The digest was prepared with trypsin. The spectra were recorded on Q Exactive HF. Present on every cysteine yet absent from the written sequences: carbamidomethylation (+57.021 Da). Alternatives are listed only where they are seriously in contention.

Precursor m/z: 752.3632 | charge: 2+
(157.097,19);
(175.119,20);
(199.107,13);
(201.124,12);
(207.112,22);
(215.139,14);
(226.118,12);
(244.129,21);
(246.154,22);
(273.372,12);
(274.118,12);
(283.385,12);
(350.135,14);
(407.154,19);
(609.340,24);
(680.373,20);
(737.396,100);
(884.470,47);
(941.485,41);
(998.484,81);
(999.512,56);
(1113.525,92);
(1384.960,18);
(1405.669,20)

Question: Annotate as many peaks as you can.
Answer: y1 at 175.119, y2 at 246.154, y5 at 609.340, y6 at 680.373, y7 at 737.396, y8 at 884.470, y9 at 941.485, y11 at 1113.525, b2 at 157.097, b3 at 244.129, b3-H2O at 226.118, SFD internal at 350.135, GSFD internal at 407.154

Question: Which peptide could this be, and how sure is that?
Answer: VGSFDGGFGASYLAR [very strong]

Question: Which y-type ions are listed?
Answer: y1, y2, y5, y6, y7, y8, y9 and y11.

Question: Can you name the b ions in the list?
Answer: b2 and b3.

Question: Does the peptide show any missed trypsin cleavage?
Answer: None were missed.